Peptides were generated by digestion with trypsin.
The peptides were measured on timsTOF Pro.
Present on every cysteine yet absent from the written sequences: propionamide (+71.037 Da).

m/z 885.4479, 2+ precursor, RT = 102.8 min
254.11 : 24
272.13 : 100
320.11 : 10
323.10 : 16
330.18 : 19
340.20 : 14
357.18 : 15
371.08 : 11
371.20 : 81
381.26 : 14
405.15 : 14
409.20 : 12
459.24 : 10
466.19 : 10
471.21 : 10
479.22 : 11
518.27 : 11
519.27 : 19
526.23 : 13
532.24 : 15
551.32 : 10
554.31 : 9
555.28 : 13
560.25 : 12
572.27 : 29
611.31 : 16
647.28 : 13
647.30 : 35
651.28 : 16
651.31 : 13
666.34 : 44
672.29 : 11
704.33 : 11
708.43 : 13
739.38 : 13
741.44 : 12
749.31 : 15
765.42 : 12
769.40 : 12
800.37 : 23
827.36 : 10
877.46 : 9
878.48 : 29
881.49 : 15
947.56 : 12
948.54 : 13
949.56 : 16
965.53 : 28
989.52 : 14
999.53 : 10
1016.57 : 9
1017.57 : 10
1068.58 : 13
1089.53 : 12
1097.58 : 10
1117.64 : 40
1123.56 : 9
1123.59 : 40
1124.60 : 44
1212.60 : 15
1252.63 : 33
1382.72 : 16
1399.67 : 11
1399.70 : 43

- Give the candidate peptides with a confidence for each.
  [+42.0106]-ASAVFEGTSLVNMFVR
P(correct): 0.99
Other contenders: none

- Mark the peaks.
  y5 666.34, y6 765.42, y7 878.48, y8 965.53, y10 1123.59, y11 1252.63, y12 1399.70, b4 371.20, b5 518.27, b6 647.30, b7 704.33, b3-H2O 254.11, y10 iso1 1124.60

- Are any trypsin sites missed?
  No missed sites.

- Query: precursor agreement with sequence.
  That is an error of -0.3 ppm, since the calculated m/z is 885.4482.